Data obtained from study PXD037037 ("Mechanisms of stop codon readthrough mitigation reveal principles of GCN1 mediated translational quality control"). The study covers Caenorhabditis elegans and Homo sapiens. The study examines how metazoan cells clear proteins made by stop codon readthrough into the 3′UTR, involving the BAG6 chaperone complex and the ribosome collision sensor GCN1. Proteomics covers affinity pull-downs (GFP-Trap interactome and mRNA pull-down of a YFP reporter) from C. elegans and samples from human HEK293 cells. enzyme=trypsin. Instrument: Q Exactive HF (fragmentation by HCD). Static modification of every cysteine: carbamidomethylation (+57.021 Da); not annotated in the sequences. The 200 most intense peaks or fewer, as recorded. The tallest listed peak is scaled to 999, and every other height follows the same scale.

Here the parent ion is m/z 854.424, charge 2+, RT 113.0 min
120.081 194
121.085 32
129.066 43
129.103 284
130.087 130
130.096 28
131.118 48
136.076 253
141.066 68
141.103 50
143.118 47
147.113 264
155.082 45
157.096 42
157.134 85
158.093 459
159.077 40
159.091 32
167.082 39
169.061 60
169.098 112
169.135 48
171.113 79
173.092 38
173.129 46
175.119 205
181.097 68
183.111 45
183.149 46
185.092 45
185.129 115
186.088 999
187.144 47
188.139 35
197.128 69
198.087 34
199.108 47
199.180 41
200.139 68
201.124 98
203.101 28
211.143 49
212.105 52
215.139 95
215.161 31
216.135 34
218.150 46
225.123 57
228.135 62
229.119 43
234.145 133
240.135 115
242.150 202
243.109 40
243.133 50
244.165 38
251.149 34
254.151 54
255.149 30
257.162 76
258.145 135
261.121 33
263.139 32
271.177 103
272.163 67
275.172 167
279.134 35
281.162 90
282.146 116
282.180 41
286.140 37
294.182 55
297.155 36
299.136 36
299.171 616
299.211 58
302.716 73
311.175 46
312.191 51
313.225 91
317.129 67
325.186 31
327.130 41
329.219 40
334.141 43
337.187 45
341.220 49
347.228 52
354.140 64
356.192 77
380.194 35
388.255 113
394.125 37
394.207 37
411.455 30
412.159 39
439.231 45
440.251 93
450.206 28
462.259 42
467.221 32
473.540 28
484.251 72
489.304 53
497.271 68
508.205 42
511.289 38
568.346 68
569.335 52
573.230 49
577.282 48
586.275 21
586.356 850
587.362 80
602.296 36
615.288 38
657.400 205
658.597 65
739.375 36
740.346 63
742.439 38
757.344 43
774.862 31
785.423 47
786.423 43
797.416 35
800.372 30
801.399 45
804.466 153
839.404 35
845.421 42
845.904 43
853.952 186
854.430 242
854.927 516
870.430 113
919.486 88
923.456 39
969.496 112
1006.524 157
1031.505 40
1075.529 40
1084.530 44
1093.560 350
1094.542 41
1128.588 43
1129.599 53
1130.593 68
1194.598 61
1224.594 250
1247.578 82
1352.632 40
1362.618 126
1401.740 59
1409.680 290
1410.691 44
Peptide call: NAIGQMSSDFAPTLQK
Conf.: 0.99
Modifications: none
Calculated mass: 1706.8298 Da
Share of listed intensity explained: 57%
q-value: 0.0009
From protein: Importin N-terminal domain-containing protein (imb-3, Q9N5V3)
Protein positions: 418-433
Species: Caenorhabditis elegans
Observed mass: 1706.833 Da
Peptide ends: one end was not made by the enzyme
Peak assignments: 147.113 is y(1)+, 275.172 is y(2)+, 388.255 is y(3)+, 489.304 is y(4)+, 586.356 is y(5)+, 657.400 is y(6)+, 804.466 is y(7)+, 919.486 is y(8)+, 1006.524 is y(9)+, 1093.560 is y(10)+, 1224.594 is y(11)+, 1409.680 is y(13)+, 186.088 is b(2)+, 299.171 is b(3)+, 356.192 is b(4)+, 484.251 is b(5)+, 615.288 is b(6)+, 129.103 is y(1)-H2O+, 130.087 is y(1)-NH3+, 257.162 is y(2)-H2O+, 258.145 is y(2)-NH3+, 568.346 is y(5)-H2O+, 569.335 is y(5)-NH3+, 1075.529 is y(10)-H2O+, 169.061 is b(2)-NH3+, 281.162 is b(3)-H2O+, 282.146 is b(3)-NH3+, 467.221 is b(5)-NH3+, 158.093 is a(2)+, 271.177 is a(3)+, 845.421 is parent-H2O++, 845.904 is parent-NH3++, 141.103 is internal AP-CO, 143.118 is internal IG-CO, 157.134 is internal AI-CO, 169.098 is internal AP, 171.113 is internal IG, 181.097 is internal PT-H2O, 185.129 is internal AI, 187.144 is internal TL-CO, 197.128 is internal TL-H2O, 199.108 is internal PT, 215.139 is internal TL, 242.150 is internal LQ, 294.182 is internal PTL-H2O, 312.191 is internal PTL, 317.129 is internal GQM, 334.141 is internal DFA, 440.251 is internal PTLQ, 120.081 is imm(F), 121.085 is imm(F) isotope, 587.362 is y(5)+ isotope, 1410.691 is y(13)+ isotope